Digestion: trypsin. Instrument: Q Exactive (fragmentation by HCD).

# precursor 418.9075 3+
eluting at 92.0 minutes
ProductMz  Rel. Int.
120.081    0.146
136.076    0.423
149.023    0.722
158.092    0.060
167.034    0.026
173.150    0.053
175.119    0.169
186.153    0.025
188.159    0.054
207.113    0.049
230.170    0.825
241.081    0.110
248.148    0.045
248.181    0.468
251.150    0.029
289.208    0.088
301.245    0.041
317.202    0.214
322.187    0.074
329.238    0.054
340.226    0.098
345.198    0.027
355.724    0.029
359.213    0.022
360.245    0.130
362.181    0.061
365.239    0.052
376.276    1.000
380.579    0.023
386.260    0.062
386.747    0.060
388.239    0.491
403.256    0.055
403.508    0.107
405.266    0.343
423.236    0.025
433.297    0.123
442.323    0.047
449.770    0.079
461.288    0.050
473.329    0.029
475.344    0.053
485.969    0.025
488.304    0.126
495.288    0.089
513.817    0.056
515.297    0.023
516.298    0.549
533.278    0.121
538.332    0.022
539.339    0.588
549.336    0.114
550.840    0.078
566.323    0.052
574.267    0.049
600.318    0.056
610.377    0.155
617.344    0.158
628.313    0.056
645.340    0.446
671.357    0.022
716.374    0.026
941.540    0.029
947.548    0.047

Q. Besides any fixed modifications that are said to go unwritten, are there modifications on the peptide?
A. Yes, it bears a TMT 6/10/11-plex tag on the N-terminus and a TMT 6/10/11-plex tag on K7.

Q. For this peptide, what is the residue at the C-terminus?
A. Lysine, symbol K.

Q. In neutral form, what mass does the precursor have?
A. 1253.701 Da [(m/z − 1.00728) × 3].

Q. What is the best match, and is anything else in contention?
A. [+229.1629]-SAQEAYK[+229.1629]
Probability correct: 0.99

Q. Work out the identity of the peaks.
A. 136.076 is Imm-Y, 230.170 is cleaved tag, 289.208 is a1, 317.202 is b1, 360.245 is a2, 376.276 is y1, 388.239 is b2, 488.304 is a3, 516.298 is b3, 539.339 is y2, 610.377 is y3, 617.344 is a4, 628.313 is b4-NH3, 645.340 is b4, 716.374 is b5

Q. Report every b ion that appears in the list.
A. b1, b2, b3, b4 and b5.

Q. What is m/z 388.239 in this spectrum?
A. The m/z 388.239 peak is b2, meaning the first 2 residues (SA), charge 1+.

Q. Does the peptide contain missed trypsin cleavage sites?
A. No missed sites.